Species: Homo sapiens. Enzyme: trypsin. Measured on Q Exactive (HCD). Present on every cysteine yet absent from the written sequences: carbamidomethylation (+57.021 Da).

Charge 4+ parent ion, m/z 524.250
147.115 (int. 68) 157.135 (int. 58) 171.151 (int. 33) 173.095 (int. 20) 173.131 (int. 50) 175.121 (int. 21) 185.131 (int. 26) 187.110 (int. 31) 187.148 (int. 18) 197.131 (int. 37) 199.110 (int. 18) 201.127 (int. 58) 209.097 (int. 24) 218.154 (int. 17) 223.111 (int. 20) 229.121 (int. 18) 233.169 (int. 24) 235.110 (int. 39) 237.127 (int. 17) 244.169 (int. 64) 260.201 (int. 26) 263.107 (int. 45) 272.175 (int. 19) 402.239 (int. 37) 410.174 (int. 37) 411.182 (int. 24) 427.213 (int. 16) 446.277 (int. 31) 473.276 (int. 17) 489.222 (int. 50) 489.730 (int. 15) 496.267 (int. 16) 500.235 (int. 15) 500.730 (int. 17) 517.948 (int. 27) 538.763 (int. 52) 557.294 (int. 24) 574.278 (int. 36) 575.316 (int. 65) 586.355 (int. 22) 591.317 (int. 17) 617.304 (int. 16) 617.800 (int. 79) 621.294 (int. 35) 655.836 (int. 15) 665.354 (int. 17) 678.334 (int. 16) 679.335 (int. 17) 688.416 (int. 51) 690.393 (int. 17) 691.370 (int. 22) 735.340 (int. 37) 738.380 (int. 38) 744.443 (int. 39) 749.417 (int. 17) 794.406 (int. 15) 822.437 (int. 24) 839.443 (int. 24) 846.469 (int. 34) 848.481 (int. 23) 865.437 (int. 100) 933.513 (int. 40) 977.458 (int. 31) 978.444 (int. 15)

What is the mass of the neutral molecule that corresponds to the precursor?
In daltons, 2092.971, from (m/z − 1.00728) × 4.

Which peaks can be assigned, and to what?
y1 +K (147.115), y2 +P (244.169), y5 +HCH (678.334), y6 +G (735.340), y8 +NQ (977.458), y8 2+ (489.222), y9 2+ +V (538.763), y10 2+ +A (574.278), y11 2+ +S (617.800), b2 +FD (263.107), b3 +F (410.174), a2 (235.110)

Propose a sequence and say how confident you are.
FDFLSSYSAVNQGHCHPK
Est. probability: 0.99
Competing matches: -

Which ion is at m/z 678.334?
That's y5 at m/z 678.334, in other words the last 5 residues (HCHPK), charge 1+.

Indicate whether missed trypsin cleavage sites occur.
No site was missed.

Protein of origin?
Ornithine aminotransferase, mitochondrial (OAT, P04181), residues 79 to 96.